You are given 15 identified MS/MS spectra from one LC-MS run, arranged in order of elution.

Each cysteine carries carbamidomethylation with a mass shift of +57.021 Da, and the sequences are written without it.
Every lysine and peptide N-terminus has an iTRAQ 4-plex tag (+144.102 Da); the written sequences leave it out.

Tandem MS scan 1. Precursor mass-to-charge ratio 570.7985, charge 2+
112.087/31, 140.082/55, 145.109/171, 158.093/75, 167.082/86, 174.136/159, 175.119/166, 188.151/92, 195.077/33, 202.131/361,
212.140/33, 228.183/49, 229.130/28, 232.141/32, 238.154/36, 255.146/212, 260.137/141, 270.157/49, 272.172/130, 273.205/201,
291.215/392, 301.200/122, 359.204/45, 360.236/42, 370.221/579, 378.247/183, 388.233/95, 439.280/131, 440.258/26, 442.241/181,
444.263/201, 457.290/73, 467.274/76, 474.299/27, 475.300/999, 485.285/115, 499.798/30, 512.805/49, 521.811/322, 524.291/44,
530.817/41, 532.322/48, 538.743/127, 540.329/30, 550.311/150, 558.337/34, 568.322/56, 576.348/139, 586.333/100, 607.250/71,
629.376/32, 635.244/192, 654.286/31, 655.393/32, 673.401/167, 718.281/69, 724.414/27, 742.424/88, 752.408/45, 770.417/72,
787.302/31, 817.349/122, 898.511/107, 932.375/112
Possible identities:
1. GVS(ph)PTPSK - 0.98
Modifications: phosphorylation on S3
Organism: Homo sapiens
Precursor neutral mass: 1139.582 Da
Peak identities: 475.300 = y3, 370.221 = b3-H3PO4, 291.215 = y1, 202.131 = b1, 521.811 = parent-H3PO4++, 273.205 = a2, 378.247 = y2, 145.109 = cleaved tag, 673.401 = y5, 174.136 = a1, 576.348 = y4, 301.200 = b2, 742.424 = y6-H3PO4, 467.274 = b4-H3PO4, 457.290 = y3-H2O, 568.322 = b5-H3PO4, 752.408 = b7-H3PO4, 360.236 = y2-H2O, 558.337 = y4-H2O, 655.393 = y5-H2O

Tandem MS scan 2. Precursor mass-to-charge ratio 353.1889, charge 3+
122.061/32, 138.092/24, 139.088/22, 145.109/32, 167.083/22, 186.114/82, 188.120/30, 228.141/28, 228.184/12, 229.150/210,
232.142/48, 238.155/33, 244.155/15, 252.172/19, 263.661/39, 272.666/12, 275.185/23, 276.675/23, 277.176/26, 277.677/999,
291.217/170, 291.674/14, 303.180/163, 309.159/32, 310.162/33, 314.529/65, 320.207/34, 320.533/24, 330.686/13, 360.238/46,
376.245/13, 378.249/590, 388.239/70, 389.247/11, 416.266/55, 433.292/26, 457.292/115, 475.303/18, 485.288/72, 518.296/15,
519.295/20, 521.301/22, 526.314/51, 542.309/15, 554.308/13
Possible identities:
1. SALS(ph)PSK - 0.99
Modifications: phosphorylation on S4
Precursor neutral mass: 1056.545 Da
Peak identities: 378.249 = y2, 229.150 = y3-H2O++, 291.217 = y1, 303.180 = b2, 457.292 = y3-H2O, 485.288 = b4-H3PO4, 416.266 = b3, 232.142 = b1, 360.238 = y2-H2O, 238.155 = y3++, 145.109 = cleaved tag, 320.533 = parent-H3PO4+++, 275.185 = a2, 475.303 = y3, 272.666 = y4-H3PO4++

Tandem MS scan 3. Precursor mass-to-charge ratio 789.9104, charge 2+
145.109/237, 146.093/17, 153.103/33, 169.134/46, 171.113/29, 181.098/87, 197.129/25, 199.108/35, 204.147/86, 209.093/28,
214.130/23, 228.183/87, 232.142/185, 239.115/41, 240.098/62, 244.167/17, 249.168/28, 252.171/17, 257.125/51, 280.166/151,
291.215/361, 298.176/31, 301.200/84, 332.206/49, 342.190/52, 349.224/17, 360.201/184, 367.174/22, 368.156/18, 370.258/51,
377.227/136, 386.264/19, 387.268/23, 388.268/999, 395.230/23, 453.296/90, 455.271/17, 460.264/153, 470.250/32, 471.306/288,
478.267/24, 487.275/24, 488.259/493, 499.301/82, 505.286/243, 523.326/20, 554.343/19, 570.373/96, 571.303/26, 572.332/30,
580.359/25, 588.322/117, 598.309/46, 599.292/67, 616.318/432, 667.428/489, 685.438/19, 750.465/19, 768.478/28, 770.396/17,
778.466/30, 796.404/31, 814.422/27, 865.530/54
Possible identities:
1. SQQQPTPVT(ph)PK - 0.99
Modifications: phosphorylation on T9
Organism: Homo sapiens
Precursor neutral mass: 1577.806 Da
Peak identities: 388.268 = y2, 488.259 = b3, 667.428 = y5-H3PO4, 616.318 = b4, 291.215 = y1, 471.306 = y3-H3PO4, 145.109 = cleaved tag, 232.142 = b1, 360.201 = b2, 460.264 = a3, 280.166 = internal TPV-H2O, 588.322 = a4, 570.373 = y4-H3PO4, 181.098 = internal PT-H2O, 204.147 = a1, 599.292 = b4-NH3, 865.530 = y7-H3PO4, 342.190 = b2-H2O, 370.258 = y2-H2O, 257.125 = internal QQ, 332.206 = a2, 598.309 = b4-H2O, 169.134 = internal PV-CO, 199.108 = internal PT, 470.250 = b3-H2O, 796.404 = b6-H2O, 298.176 = internal TPV, 171.113 = internal PT-CO, 768.478 = y6-H3PO4, 814.422 = b6, 197.129 = internal PV, 395.230 = internal PTPV

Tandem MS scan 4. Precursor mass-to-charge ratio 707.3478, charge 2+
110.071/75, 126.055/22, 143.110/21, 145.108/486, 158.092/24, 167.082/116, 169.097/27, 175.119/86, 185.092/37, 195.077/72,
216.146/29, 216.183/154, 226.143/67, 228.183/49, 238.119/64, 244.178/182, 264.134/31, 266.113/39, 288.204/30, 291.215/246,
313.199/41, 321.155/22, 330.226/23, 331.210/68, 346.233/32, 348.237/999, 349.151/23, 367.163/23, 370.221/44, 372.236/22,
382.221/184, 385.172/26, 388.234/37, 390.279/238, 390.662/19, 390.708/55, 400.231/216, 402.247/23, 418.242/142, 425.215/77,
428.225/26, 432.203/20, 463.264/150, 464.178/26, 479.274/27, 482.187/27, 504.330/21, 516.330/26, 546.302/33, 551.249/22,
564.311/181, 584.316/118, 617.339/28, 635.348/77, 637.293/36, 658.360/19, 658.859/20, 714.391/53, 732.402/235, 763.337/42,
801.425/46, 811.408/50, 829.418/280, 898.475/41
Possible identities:
1. VSSPS(ph)PATDGK - 0.99
Modifications: phosphorylation on S5
Organism: Homo sapiens
Precursor neutral mass: 1412.681 Da
Peak identities: 348.237 = y2, 145.108 = cleaved tag, 291.215 = y1, 732.402 = y6, 400.231 = b3-H2O, 244.178 = b1, 564.311 = y4, 216.183 = a1, 463.264 = y3, 418.242 = b3, 584.316 = b5-H3PO4, 167.082 = internal SP-H2O, 635.348 = y5, 331.210 = b2, 714.391 = y6-H2O, 801.425 = y7-H3PO4, 313.199 = b2-H2O, 898.475 = y8-H3PO4, 185.092 = internal SP, 546.302 = y4-H2O, 617.339 = y5-H2O, 169.097 = internal PA, 385.172 = internal PATD, 330.226 = y2-H2O, 658.859 = parent-H3PO4++ M+1, 658.360 = parent-H3PO4++

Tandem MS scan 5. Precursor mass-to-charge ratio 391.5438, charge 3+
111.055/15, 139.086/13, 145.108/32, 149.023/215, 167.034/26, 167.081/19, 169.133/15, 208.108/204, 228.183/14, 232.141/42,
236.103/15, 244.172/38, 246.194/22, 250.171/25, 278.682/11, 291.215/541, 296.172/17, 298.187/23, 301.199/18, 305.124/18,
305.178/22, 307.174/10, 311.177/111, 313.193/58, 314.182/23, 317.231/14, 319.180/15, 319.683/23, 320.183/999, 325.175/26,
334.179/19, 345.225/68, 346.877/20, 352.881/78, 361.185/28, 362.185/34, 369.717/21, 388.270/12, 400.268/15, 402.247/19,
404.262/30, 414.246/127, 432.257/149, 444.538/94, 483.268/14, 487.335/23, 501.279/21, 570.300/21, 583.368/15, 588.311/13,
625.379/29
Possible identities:
1. SLSSS(ph)PVK - 0.95
Modifications: phosphorylation on S5
Organism: Homo sapiens
Precursor neutral mass: 1171.610 Da
Peak identities: 291.215 = y1, 432.257 = b3, 414.246 = b3-H2O, 345.225 = b2, 232.141 = b1, 244.172 = y3++, 362.185 = y5-H2O++, 145.108 = cleaved tag, 404.262 = a3, 487.335 = y3, 501.279 = b4-H2O, 317.231 = a2, 588.311 = b5-H3PO4, 278.682 = y4-H3PO4++

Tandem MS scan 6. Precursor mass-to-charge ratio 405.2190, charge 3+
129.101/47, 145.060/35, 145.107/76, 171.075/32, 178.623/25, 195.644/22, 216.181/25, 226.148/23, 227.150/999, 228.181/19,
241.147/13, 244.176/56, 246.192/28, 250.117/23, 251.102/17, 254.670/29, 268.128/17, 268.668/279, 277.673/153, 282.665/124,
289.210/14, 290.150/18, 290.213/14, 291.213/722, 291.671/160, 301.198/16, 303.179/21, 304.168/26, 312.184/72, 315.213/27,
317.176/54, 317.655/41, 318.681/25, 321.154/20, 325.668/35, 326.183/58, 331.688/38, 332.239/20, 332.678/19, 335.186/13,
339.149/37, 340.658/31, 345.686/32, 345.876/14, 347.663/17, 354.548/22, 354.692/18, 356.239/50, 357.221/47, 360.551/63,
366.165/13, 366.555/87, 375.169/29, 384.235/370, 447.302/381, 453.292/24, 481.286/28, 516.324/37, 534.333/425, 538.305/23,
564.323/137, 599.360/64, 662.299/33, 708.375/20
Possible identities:
1. VAS(ph)PTSGVK - 0.99
Modifications: phosphorylation on S3
Organism: Homo sapiens
Precursor neutral mass: 1212.635 Da
Peak identities: 291.213 = y1, 534.333 = y4, 447.302 = y3, 384.235 = b3-H3PO4, 145.107 = cleaved tag, 244.176 = b1, 516.324 = y4-H2O, 662.299 = b5-H2O, 481.286 = b4-H3PO4, 315.213 = b2, 216.181 = a1, 195.644 = y2++

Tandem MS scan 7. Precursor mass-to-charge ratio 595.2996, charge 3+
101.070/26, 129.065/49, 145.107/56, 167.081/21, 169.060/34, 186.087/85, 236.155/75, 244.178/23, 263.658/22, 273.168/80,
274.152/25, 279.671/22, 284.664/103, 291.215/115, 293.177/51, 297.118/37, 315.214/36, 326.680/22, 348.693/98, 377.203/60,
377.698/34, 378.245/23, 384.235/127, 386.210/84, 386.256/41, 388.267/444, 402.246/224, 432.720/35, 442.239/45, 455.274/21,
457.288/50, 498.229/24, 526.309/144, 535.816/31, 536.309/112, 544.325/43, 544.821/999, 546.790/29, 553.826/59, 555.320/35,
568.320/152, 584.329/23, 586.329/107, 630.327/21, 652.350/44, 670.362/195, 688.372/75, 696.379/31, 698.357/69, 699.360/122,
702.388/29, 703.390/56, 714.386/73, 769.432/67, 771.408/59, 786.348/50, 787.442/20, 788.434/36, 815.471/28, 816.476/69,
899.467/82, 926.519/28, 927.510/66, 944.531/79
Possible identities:
1. VASPSQGQVGSSS(ph)PK - 0.90
2. VASPSQGQVGSS(ph)SPK - 0.05
Localization is not certain.
Modifications: phosphorylation on S13
Organism: Homo sapiens
Precursor neutral mass: 1782.877 Da
Peak identities under the best match: 388.267 = y2, 402.246 = b3, 568.320 = b5-H2O, 384.235 = b3-H2O, 291.215 = y1, 586.329 = b5, 899.467 = b8, 688.372 = y6-H3PO4, 714.386 = b6, 771.408 = b7, 145.107 = cleaved tag, 786.348 = y6, 457.288 = y3-H3PO4, 315.214 = b2, 696.379 = b6-H2O, 101.070 = imm. Q, 498.229 = internal PSQGQ, 244.178 = b1, 787.442 = y7-H3PO4

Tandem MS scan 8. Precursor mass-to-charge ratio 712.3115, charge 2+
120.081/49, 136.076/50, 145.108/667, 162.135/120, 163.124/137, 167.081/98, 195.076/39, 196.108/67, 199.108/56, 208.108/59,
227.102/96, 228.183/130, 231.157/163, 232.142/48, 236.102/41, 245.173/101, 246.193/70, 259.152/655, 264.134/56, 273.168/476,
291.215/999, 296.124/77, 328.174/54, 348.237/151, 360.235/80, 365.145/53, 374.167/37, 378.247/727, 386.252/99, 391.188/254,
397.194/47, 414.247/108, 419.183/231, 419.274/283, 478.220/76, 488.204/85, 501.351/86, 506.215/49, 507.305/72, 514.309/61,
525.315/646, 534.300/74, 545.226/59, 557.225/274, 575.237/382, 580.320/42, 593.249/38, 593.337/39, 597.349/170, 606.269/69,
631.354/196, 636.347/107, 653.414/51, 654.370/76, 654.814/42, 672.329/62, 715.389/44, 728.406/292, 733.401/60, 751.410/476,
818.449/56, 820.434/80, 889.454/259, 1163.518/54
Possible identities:
1. NCSS(ph)PEFSK - 0.98
Modifications: phosphorylation on S4
Organism: Homo sapiens
Precursor neutral mass: 1422.608 Da
Peak identities: 291.215 = y1, 378.247 = y2, 145.108 = cleaved tag, 259.152 = b1, 525.315 = y3, 751.410 = y5, 575.237 = b4-H3PO4, 391.188 = a2, 419.183 = b2, 231.157 = a1, 636.347 = y4-H2O, 227.102 = internal PE, 488.204 = b3-H2O, 820.434 = y6-H3PO4, 360.235 = y2-H2O, 478.220 = a3, 507.305 = y3-H2O, 733.401 = y5-H2O, 199.108 = internal PE-CO, 506.215 = b3, 120.081 = imm. F

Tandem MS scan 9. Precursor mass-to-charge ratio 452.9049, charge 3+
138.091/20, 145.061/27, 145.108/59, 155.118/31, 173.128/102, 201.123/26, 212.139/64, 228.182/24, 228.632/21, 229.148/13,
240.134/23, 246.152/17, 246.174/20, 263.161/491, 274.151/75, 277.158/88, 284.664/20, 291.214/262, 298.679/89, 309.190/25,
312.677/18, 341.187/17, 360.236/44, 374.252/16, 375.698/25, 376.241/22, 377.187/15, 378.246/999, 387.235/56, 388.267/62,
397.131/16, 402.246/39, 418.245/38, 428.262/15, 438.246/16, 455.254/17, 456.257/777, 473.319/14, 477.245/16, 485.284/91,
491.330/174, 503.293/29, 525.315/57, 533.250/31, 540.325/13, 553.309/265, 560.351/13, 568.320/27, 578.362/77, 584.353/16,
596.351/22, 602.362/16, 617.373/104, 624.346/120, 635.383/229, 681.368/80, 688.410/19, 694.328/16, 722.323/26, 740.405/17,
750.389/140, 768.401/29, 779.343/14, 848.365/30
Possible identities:
1. ELS(ph)PAGSISK - 0.99
Modifications: phosphorylation on S3
Organism: Homo sapiens
Precursor neutral mass: 1355.693 Da
Peak identities: 378.246 = y2, 456.257 = b3-H3PO4, 553.309 = b4-H3PO4, 291.214 = y1, 635.383 = y5, 491.330 = y3, 624.346 = b5-H3PO4, 617.373 = y5-H2O, 173.128 = internal SI-CO, 681.368 = b6-H3PO4, 578.362 = y4, 274.151 = b1, 145.108 = cleaved tag, 387.235 = b2, 360.236 = y2-H2O, 848.365 = b7-H2O, 768.401 = b7-H3PO4, 145.061 = internal GS, 201.123 = internal SI, 722.323 = b5, 309.190 = y5-H2O++, 688.410 = y6-H2O, 694.328 = a5, 473.319 = y3-H2O, 779.343 = b6, 560.351 = y4-H2O

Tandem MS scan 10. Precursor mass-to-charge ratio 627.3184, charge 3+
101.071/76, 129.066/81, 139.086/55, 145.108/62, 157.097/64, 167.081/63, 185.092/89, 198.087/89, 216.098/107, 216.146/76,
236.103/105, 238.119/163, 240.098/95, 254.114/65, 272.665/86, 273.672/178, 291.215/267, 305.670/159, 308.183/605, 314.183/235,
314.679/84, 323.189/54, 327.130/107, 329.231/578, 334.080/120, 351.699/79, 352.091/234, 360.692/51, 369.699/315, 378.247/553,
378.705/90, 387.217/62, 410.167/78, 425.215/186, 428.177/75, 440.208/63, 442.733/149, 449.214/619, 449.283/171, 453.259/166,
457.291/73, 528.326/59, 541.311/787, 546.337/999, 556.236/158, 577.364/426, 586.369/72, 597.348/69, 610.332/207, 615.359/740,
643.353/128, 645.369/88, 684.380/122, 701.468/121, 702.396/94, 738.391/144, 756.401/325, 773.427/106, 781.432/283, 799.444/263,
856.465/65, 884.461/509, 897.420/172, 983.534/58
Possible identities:
1. ALPDSQQVPSS(ph)PASK - 0.95
Modifications: phosphorylation on S11
Organism: Homo sapiens
Precursor neutral mass: 1878.933 Da
Peak identities: 546.337 = y4, 541.311 = b4, 615.359 = y5-H3PO4, 449.214 = y7++, 308.183 = y5-H3PO4++, 329.231 = b2, 378.247 = y2, 884.461 = b7, 756.401 = b6, 291.215 = y1, 799.444 = y7-H3PO4, 352.091 = internal PSS(ph), 610.332 = b5-H2O, 273.672 = y4++, 897.420 = y7, 449.283 = y3, 556.236 = internal PDSQQ, 738.391 = b6-H2O, 334.080 = internal PSS(ph)-H2O, 216.098 = internal SQ, 702.396 = y6-H3PO4, 185.092 = internal PS, 198.087 = internal SQ-H2O, 351.699 = y6-H3PO4++, 101.071 = imm. Q, 216.146 = b1, 428.177 = internal PDSQ, 856.465 = a7, 157.097 = internal PS-CO, 440.208 = y7-H2O++, 167.081 = internal PS-H2O, 145.108 = cleaved tag, 528.326 = y4-H2O, 983.534 = b8

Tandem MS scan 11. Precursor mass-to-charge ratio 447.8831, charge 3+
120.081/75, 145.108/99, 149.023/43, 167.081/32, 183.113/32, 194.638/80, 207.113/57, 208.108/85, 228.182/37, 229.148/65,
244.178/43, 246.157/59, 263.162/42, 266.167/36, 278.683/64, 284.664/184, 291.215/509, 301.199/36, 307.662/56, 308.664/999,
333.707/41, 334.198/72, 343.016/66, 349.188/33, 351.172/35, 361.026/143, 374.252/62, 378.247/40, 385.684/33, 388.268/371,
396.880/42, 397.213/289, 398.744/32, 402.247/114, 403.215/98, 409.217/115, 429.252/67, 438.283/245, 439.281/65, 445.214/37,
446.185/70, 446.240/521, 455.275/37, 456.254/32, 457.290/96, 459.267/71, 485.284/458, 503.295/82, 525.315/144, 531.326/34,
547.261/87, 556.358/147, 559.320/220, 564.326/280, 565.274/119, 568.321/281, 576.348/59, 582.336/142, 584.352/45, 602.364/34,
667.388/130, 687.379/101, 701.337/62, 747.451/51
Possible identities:
1. TYSS(ph)PGSFK - 0.85
2. TYS(ph)SPGSFK - 0.15
Localization is not certain.
Modifications: phosphorylation on S4
Organism: Homo sapiens
Precursor neutral mass: 1340.627 Da
Peak identities under the best match: 291.215 = y1, 564.326 = y4-H2O, 438.283 = y2, 525.315 = y3, 582.336 = y4, 565.274 = b4-H3PO4, 409.217 = b2, 145.108 = cleaved tag, 120.081 = imm. F, 246.157 = b1, 263.162 = y3++

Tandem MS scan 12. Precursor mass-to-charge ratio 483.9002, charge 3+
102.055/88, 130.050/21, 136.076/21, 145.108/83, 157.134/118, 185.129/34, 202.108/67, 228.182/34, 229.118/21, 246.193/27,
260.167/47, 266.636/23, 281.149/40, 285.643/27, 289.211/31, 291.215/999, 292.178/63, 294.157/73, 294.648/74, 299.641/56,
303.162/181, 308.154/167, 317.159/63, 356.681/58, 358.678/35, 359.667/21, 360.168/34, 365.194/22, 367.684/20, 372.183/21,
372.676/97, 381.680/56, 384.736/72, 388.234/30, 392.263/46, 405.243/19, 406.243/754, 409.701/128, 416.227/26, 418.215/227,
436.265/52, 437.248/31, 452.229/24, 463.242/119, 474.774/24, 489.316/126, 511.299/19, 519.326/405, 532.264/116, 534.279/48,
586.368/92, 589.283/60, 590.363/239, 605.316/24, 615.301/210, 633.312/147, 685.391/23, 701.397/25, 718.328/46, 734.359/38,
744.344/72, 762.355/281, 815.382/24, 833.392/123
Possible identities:
1. FNGS(ph)TEALDK - 0.90
2. FNGST(ph)EALDK - 0.10
Localization is not certain.
Modifications: phosphorylation on S4
Organism: Homo sapiens
Precursor neutral mass: 1448.679 Da
Peak identities under the best match: 291.215 = y1, 406.243 = y2, 519.326 = y3, 762.355 = b6-H3PO4, 590.363 = y4, 633.312 = b5-H3PO4, 833.392 = b7-H3PO4, 463.242 = b3, 157.134 = internal AL-CO, 532.264 = b4-H3PO4, 102.055 = imm. E, 145.108 = cleaved tag, 292.178 = b1, 260.167 = y3++, 185.129 = internal AL, 388.234 = y2-H2O, 701.397 = y5-H2O, 229.118 = internal LD

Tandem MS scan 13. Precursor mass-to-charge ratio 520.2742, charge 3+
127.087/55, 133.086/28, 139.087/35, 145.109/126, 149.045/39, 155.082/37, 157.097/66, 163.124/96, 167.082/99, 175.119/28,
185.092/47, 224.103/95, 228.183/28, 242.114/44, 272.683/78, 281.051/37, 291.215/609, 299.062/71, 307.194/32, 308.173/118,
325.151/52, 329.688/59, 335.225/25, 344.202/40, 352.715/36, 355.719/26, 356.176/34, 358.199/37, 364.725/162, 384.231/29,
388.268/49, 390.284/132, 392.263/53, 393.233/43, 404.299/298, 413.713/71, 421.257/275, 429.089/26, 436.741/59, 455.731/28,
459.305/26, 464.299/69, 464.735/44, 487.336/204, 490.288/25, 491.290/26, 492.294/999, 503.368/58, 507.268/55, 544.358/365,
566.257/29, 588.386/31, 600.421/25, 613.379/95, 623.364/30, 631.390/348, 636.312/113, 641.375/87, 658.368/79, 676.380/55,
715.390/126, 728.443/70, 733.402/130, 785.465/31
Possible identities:
1. YLAPSGPSGT(ph)LK - 0.98
Modifications: phosphorylation on T10
Organism: Homo sapiens
Precursor neutral mass: 1557.801 Da
Peak identities: 492.294 = b3, 291.215 = y1, 544.358 = y4-H3PO4, 631.390 = y5-H3PO4, 404.299 = y2, 421.257 = b2, 487.336 = y3-H3PO4, 364.725 = y6-H3PO4++, 733.402 = b6, 145.109 = cleaved tag, 715.390 = b6-H2O, 308.173 = b1, 167.082 = internal PS-H2O, 224.103 = internal PSG-H2O, 658.368 = b5-H2O, 272.683 = y4-H3PO4++, 413.713 = y6++, 728.443 = y6-H3PO4, 464.299 = a3, 157.097 = internal PS-CO, 127.087 = internal GP-CO, 676.380 = b5, 185.092 = internal PS, 242.114 = internal PSG, 393.233 = y7-H3PO4++, 155.082 = internal GP, 785.465 = y7-H3PO4

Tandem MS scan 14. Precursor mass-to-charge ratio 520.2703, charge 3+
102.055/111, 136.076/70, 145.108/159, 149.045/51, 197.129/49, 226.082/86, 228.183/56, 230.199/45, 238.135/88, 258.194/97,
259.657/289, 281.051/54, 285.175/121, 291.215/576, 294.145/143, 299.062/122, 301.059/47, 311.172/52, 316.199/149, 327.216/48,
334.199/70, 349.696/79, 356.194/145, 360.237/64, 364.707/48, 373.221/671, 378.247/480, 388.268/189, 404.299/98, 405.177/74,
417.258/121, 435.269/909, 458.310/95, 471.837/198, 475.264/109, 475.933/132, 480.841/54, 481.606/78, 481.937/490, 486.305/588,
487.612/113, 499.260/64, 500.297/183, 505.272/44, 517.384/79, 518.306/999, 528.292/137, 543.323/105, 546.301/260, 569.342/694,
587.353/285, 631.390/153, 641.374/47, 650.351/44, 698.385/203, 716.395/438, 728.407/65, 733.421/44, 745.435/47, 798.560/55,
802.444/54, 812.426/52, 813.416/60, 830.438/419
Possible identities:
1. LDLTENLT(ph)GSK - 0.99
Modifications: phosphorylation on T8
Organism: Homo sapiens
Precursor neutral mass: 1557.789 Da
Peak identities: 518.306 = y4-H3PO4, 435.269 = y3, 569.342 = b4-H2O, 373.221 = b2, 486.305 = b3, 291.215 = y1, 378.247 = y2, 716.395 = b5, 830.438 = b6, 259.657 = y4-H3PO4++, 587.353 = b4, 698.385 = b5-H2O, 145.108 = cleaved tag, 631.390 = y5-H3PO4, 316.199 = y5-H3PO4++, 417.258 = y3-H2O, 487.612 = parent-H3PO4+++, 102.055 = imm. E, 258.194 = b1, 458.310 = a3, 360.237 = y2-H2O, 813.416 = b6-NH3, 802.444 = a6, 812.426 = b6-H2O, 745.435 = y6-H3PO4, 230.199 = a1

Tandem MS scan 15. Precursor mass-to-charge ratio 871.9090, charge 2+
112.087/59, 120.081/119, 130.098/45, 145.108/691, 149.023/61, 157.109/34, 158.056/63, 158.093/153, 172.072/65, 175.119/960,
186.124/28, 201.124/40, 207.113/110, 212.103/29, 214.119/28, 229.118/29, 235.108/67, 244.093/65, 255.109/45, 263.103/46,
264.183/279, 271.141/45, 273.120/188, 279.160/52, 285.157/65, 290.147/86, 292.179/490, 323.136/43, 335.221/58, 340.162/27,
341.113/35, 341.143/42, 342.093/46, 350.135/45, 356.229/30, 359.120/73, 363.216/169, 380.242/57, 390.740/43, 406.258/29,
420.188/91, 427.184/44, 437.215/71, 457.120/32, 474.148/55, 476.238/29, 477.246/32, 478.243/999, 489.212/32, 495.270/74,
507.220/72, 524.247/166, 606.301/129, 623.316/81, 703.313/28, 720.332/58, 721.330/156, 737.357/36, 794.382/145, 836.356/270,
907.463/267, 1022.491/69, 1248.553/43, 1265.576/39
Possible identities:
1. FADQDDIGNVSFDR - 0.99
Modifications: only the fixed ones
Organism: Homo sapiens
Precursor neutral mass: 1741.803 Da
Peak identities: 478.243 = b3, 175.119 = y1, 145.108 = cleaved tag, 292.179 = b1, 264.183 = a1, 836.356 = b6, 907.463 = y8, 273.120 = y2-NH3, 363.216 = b2, 524.247 = y4, 721.330 = b5, 158.093 = y1-NH3, 794.382 = y7, 606.301 = b4, 120.081 = imm. F, 207.113 = internal SF-CO, 420.188 = y3-NH3, 290.147 = y2, 623.316 = y5, 359.120 = internal DQD, 507.220 = y4-NH3, 437.215 = y3, 1022.491 = y9, 235.108 = internal SF, 172.072 = internal GN, 244.093 = internal DQ, 285.157 = internal IGN, 112.087 = imm. R-NH3, 720.332 = y6-NH3, 335.221 = a2, 474.148 = internal DQDD, 263.103 = internal FD, 350.135 = internal SFD, 271.141 = internal GNV, 1248.553 = y11-NH3, 201.124 = internal DI-CO, 1265.576 = y11, 737.357 = y6, 157.109 = y1-H2O, 229.118 = internal DI, 703.313 = b5-H2O, 214.119 = internal NV, 186.124 = internal NV-CO

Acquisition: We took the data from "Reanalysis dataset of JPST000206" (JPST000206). Organism: Homo sapiens. IMAC phosphopeptide enrichment, iTRAQ labelling (metastatic 116/117, parent 114/115), SCX fractionation, reversed-phase LC-MS/MS on LTQ Orbitrap Velos with HCD or CID fragmentation. Sample details: strain: HCT116; material: cells; extract: IMAC phosphopeptide enrichment; itraq mix: metastatic clone (116, 117) and non-metastatic parent clone (114, 115). The protein sample was treated with trypsin for digestion. The peptides were measured on LTQ Orbitrap Velos.